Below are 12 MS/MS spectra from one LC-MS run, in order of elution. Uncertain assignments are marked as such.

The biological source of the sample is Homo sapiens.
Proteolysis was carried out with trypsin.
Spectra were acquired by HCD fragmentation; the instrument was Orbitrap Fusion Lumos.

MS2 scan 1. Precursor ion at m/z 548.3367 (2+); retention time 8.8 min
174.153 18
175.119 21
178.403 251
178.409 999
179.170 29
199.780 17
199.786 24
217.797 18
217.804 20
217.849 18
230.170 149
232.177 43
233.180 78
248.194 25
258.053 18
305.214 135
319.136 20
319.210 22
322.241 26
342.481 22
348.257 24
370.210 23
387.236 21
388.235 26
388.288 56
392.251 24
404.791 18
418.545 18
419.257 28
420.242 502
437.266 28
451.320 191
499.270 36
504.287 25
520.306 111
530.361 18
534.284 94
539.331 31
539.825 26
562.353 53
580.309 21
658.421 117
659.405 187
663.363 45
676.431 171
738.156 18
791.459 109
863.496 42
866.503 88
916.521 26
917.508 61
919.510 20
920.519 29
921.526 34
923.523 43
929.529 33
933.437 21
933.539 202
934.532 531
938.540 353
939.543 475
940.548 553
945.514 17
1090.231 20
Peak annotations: no ion series assigned
Putative IDs: none found

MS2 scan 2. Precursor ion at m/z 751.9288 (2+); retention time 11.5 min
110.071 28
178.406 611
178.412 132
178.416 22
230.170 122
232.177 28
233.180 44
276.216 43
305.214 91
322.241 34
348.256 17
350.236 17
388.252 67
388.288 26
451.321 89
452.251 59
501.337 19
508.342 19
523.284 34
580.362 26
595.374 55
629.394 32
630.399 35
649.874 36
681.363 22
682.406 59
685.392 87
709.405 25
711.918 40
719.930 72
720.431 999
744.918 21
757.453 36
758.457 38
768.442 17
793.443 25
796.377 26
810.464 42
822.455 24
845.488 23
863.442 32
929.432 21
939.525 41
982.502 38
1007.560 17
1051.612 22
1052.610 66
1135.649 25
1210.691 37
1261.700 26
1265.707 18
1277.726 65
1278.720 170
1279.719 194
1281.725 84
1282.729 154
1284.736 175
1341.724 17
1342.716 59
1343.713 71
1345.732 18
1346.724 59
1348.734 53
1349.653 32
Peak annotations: no ion series assigned
Putative IDs: no confident match

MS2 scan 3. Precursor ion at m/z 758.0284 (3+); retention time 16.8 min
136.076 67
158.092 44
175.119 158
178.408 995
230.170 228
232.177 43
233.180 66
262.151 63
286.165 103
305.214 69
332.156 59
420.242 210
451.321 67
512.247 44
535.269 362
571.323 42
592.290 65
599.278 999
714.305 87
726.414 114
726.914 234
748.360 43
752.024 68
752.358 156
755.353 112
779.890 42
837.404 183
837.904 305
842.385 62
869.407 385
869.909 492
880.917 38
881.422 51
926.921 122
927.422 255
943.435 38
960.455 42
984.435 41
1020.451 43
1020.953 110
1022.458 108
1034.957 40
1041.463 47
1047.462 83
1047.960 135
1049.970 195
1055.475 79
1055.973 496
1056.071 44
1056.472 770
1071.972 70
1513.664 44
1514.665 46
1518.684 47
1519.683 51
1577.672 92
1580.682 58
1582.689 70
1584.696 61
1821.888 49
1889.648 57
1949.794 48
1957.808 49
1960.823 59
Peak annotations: no ion series assigned
Putative IDs: no reliable match

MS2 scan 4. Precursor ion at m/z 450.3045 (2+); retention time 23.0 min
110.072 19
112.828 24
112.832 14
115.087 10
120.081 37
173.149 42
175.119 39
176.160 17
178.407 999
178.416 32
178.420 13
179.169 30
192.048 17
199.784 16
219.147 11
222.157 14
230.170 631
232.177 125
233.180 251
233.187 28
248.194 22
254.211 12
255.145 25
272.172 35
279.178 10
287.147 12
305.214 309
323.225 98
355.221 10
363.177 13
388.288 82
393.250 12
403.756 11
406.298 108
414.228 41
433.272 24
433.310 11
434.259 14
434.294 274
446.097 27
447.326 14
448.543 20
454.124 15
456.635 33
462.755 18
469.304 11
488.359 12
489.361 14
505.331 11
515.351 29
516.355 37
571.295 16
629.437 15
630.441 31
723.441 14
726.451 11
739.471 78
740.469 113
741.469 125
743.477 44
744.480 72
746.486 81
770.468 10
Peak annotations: no ion series assigned
Putative IDs: no confident match

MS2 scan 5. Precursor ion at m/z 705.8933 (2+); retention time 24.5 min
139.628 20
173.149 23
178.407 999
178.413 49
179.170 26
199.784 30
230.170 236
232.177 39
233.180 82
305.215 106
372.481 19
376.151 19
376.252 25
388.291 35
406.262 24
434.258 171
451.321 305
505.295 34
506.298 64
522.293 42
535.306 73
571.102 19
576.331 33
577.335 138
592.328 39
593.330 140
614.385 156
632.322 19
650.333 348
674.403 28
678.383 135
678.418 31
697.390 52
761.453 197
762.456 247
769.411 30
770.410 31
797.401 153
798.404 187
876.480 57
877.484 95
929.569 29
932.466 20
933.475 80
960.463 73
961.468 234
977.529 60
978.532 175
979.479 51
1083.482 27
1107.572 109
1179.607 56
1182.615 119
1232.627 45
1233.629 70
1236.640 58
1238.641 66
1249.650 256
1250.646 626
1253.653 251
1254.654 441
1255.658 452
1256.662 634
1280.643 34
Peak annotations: no ion series assigned
Putative IDs: no confident match

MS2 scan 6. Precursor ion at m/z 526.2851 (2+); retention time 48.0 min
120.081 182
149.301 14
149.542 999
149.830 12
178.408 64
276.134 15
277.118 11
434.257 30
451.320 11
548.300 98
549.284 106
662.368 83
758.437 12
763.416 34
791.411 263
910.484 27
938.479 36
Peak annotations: no ion series assigned
Putative IDs: no reliable match

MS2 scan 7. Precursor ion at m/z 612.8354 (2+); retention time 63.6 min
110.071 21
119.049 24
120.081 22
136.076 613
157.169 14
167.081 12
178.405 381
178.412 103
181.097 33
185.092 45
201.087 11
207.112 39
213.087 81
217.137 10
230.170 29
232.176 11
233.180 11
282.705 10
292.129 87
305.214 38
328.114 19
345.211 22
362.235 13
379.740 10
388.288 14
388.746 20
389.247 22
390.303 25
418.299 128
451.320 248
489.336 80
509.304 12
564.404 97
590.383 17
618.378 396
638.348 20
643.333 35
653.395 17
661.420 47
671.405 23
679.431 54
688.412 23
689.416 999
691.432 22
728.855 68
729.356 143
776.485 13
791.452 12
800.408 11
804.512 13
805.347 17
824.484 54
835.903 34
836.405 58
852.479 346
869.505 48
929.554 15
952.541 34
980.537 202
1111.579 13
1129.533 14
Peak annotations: no ion series assigned
Putative IDs: unidentified

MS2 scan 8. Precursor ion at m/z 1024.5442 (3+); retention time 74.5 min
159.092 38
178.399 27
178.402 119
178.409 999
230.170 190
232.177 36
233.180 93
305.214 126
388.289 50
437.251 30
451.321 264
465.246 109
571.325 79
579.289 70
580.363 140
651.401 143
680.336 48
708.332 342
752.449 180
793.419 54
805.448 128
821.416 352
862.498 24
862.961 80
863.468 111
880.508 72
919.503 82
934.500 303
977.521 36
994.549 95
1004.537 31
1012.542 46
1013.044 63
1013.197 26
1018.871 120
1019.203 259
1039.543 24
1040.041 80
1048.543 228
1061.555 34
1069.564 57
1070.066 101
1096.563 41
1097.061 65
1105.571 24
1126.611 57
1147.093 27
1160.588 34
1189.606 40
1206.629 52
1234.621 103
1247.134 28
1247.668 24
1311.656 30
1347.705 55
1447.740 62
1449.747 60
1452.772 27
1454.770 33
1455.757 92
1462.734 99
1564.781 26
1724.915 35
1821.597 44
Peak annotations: no ion series assigned
Putative IDs: not identified

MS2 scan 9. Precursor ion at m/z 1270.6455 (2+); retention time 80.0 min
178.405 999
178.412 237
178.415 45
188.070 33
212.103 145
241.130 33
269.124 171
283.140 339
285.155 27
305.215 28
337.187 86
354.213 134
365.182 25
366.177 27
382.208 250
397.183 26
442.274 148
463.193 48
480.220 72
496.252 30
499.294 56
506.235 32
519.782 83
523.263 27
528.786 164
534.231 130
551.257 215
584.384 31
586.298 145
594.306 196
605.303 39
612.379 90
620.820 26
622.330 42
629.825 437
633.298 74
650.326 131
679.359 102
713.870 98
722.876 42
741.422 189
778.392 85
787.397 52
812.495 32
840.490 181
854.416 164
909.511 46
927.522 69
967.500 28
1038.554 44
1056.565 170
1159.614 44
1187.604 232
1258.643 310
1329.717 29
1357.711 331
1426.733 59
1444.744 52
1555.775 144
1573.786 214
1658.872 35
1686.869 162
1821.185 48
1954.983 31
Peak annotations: no ion series assigned
Putative IDs: unidentified

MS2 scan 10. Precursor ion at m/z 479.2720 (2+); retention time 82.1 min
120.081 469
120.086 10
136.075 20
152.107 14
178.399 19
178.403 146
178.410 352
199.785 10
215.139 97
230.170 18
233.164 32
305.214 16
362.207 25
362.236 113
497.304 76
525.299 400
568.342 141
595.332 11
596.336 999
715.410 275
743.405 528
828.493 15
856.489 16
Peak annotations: no ion series assigned
Putative IDs: no confident match

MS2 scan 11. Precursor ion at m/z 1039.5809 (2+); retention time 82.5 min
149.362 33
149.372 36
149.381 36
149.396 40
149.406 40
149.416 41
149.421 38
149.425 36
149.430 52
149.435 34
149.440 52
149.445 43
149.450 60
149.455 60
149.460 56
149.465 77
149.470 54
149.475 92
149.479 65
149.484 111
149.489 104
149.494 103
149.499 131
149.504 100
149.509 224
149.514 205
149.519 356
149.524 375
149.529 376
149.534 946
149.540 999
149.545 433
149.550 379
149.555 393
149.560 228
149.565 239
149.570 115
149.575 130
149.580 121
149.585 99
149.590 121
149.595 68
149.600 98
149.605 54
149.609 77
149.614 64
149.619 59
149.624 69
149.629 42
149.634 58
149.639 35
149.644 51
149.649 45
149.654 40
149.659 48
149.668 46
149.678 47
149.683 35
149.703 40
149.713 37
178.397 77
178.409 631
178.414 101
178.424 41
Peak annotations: no ion series assigned
Putative IDs: no confident match

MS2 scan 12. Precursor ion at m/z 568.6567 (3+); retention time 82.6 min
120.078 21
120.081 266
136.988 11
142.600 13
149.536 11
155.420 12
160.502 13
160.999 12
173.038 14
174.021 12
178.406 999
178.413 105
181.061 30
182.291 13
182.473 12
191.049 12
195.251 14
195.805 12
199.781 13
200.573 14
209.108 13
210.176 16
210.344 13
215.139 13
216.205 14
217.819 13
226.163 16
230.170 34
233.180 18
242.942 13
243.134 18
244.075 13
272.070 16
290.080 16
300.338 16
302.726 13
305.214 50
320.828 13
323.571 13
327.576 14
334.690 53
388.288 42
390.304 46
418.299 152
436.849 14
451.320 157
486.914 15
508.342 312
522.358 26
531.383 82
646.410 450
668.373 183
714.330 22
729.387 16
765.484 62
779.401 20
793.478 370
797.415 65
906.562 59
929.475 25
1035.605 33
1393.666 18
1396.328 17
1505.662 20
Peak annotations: no ion series assigned
Putative IDs: no reliable match